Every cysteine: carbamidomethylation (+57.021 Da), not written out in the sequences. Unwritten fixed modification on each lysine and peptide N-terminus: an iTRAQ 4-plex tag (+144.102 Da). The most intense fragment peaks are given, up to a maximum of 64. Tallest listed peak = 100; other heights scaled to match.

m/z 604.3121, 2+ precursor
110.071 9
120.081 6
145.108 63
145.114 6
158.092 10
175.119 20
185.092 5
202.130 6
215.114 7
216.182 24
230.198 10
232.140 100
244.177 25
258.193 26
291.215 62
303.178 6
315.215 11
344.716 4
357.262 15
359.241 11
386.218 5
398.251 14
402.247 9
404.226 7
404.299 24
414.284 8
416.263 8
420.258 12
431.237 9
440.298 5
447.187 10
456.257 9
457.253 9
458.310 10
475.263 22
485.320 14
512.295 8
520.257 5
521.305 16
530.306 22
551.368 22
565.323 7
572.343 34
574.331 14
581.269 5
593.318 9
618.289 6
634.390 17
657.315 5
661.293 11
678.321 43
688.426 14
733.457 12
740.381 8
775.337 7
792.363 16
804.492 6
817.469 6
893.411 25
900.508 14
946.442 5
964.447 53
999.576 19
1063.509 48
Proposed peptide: VATNPSFDGR
Probability correct: 99%
Mods: only the fixed ones | Chemical formula: C49[13C]3H82N15[15N]O17 | Mass error: -1.5 ppm | Explained intensity: 46% | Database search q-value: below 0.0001
Interpreted peaks:
110.071 9 ?
120.081 6 immonium F
145.108 63 tag ion
145.114 6 ?
158.092 10 y1-NH3
175.119 20 y1
185.092 5 ?
202.130 6 ?
215.114 7 y2-NH3
216.182 24 a1
230.198 10 ?
232.140 100 y2
244.177 25 b1
258.193 26 ?
291.215 62 ?
303.178 6 ?
315.215 11 b2
344.716 4 ?
357.262 15 ?
359.241 11 ?
386.218 5 ?
398.251 14 b3-H2O
402.247 9 ?
404.226 7 ?
404.299 24 ?
414.284 8 ?
416.263 8 b3
420.258 12 ?
431.237 9 ?
440.298 5 ?
447.187 10 internal-PSFD
456.257 9 ?
457.253 9 ?
458.310 10 ?
475.263 22 ?
485.320 14 ?
512.295 8 b4-H2O
520.257 5 ?
521.305 16 ?
530.306 22 b4
551.368 22 ?
565.323 7 ?
572.343 34 ?
574.331 14 ?
581.269 5 y5
593.318 9 ?
618.289 6 ?
634.390 17 ?
657.315 5 ?
661.293 11 y6-NH3
678.321 43 y6
688.426 14 ?
733.457 12 ?
740.381 8 ?
775.337 7 y7-NH3
792.363 16 y7
804.492 6 ?
817.469 6 ?
893.411 25 y8
900.508 14 ?
946.442 5 y9-H2O
964.447 53 y9
999.576 19 ?
1063.509 48 ?

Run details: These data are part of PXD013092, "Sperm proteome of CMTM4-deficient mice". organism=Mus musculus. Sample conditions: material: sperm; itraq mix: Cmtm4 knockout and wild type. The protein sample was treated with trypsin for digestion. Analysis was carried out on Q Exactive.